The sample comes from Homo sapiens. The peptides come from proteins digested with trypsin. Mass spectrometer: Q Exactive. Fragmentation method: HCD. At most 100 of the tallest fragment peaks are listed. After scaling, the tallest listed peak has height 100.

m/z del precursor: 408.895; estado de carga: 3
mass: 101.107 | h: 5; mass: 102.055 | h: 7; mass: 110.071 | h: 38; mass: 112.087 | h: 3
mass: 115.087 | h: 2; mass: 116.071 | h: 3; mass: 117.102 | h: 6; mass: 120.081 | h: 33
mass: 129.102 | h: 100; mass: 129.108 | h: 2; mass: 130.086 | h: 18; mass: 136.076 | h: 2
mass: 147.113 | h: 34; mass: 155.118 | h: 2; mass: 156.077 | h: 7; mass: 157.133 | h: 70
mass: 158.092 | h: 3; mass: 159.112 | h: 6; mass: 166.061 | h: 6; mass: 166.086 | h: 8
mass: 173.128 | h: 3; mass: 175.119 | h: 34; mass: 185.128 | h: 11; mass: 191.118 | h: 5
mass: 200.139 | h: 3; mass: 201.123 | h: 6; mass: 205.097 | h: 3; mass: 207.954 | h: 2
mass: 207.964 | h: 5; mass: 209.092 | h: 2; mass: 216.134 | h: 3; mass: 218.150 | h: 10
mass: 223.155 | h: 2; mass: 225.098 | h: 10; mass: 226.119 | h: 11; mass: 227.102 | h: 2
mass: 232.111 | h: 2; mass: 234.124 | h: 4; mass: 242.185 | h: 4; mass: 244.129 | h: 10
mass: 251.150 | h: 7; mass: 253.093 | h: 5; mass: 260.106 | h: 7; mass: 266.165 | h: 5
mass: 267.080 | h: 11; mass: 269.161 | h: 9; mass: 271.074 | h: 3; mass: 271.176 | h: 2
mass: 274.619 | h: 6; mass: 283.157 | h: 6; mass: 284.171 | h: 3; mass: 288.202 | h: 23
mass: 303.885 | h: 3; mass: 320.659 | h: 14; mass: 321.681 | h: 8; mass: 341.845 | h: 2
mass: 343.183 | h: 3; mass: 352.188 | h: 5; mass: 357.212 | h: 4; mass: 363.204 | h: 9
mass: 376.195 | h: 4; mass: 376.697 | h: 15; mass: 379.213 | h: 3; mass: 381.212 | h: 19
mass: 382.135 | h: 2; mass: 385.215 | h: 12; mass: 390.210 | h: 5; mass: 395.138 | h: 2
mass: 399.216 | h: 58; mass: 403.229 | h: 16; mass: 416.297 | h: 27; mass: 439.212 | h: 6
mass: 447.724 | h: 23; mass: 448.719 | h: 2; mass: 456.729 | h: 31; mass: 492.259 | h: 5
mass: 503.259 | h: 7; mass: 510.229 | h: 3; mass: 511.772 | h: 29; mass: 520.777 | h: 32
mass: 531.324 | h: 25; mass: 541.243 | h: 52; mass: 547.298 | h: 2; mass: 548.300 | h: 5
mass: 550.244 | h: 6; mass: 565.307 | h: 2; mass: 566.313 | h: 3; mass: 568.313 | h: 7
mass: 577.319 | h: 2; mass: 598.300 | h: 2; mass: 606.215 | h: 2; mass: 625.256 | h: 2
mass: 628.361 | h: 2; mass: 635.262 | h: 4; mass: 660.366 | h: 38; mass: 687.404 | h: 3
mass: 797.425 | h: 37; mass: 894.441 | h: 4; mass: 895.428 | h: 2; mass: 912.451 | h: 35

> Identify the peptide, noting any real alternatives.
ALKN(+0.98)HEDKIR
Chance of being right: 99%
Alternative assignments: n/a

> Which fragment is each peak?
y1 (175.119); y2 (288.202); y3 (416.297); y4 (531.324); y4²⁺ (266.165); y5 (660.366); y6 (797.425); y6²⁺ (399.216); y7 (912.451); y7²⁺ (456.729); y8²⁺ (520.777); y9²⁺ (577.319); y9³⁺ (385.215); b2 (185.128); b5 (565.307); b5²⁺ (283.157); y1-NH3 (158.092); y2-NH3 (271.176); y3-NH3²⁺ (200.139); y5-H2O²⁺ (321.681); y6-H2O²⁺ (390.210); y7-H2O (894.441); y7-NH3 (895.428); y7-H2O²⁺ (447.724); y8-H2O²⁺ (511.772); y9-H2O²⁺ (568.313); b5-H2O (547.298); a2 (157.133); internal-KN(+0.98)-CO (216.134); internal-N(+0.98)H-CO (225.098); internal-LK (242.185); internal-KN(+0.98) (244.129); internal-N(+0.98)H (253.093); internal-LKN(+0.98) (357.212); internal-N(+0.98)HE (382.135); internal-KN(+0.98)HE (510.229); immonium K (101.107); immonium E (102.055); immonium H (110.071); immonium R-NH3 (112.087)